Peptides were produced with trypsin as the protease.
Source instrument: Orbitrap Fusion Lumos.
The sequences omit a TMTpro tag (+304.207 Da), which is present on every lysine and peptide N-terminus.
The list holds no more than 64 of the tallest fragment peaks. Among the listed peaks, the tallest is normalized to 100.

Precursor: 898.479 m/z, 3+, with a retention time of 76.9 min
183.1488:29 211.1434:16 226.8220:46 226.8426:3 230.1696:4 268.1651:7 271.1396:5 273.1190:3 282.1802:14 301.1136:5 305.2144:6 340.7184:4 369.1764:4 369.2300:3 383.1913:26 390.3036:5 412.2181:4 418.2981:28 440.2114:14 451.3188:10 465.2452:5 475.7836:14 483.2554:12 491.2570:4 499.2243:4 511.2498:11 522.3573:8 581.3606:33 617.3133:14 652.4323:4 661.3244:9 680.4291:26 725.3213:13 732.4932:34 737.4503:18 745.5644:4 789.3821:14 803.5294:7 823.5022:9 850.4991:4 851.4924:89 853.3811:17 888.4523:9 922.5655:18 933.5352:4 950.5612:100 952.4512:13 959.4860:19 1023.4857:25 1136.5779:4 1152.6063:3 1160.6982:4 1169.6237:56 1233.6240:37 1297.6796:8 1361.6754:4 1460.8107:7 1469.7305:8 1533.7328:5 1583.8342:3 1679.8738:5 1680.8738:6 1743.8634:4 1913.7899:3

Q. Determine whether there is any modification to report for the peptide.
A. Yes, the peptide is modified: oxidation on M19.

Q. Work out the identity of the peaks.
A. y4 (491.2570), y6 (725.3213), y7 (853.3811), y8 (952.4512), y9 (1023.4857), y10 (1136.5779), y11 (1233.6240), y11(2+) (617.3133), y13 (1361.6754), y15 (1533.7328), y17 (1743.8634), b1 (418.2981), b2 (581.3606), b3 (680.4291), b4 (737.4503), b5 (851.4924), b6 (950.5612), b8 (1160.6982), b12 (1460.8107), y6-CH4SO (661.3244), y7-CH4SO (789.3821), y8-CH4SO (888.4523), y9-CH4SO (959.4860), y11-CH4SO (1169.6237), y13-CH4SO (1297.6796), y15-CH4SO (1469.7305), y17-CH4SO (1679.8738), b6-NH3 (933.5352), a1 (390.3036), a3 (652.4323), a5 (823.5022), a6 (922.5655), int PI-CO (183.1488), int PI (211.1434), int PIG (268.1651), int VGN (271.1396), int API (282.1802), int GDGA (301.1136), int PIGD (383.1913), int PIGDG (440.2114), int PIGDGA (511.2498), tag ion (305.2144), y17-CH4SO+i (1680.8738)

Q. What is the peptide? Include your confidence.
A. IYVGNVPIGDGAPIAVQSM[Oxidation]TNTR
How sure: confident, 99%